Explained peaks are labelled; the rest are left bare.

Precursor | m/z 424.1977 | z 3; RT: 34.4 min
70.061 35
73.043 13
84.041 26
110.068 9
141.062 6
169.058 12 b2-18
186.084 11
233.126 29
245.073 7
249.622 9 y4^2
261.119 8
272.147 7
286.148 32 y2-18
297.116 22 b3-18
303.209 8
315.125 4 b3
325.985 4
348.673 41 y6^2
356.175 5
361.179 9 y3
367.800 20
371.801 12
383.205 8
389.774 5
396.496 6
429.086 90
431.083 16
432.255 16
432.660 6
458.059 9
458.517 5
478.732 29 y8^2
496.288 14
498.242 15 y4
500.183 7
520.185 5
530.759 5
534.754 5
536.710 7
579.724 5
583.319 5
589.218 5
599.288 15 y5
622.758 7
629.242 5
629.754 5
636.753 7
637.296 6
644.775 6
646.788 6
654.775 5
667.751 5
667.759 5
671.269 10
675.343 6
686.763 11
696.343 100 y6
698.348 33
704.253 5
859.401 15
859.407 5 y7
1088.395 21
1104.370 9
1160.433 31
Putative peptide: EGQPYPTHGER
Match probability: 99%
Elemental formula: C54H79N17O19 | Monoisotopic mass: 1269.5738 Da | Error: -2.0 ppm | Explained intensity: 32% | Bond coverage: 6 of 10 | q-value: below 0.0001

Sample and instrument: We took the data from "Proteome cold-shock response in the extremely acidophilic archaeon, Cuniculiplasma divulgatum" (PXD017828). The sample was prepared from Cuniculiplasma divulgatum. Recorded for this sample: strain: S5 (JCM 30642T); material: cells; medium: modified DSMZ medium 88. Enzyme used for proteolysis: trypsin.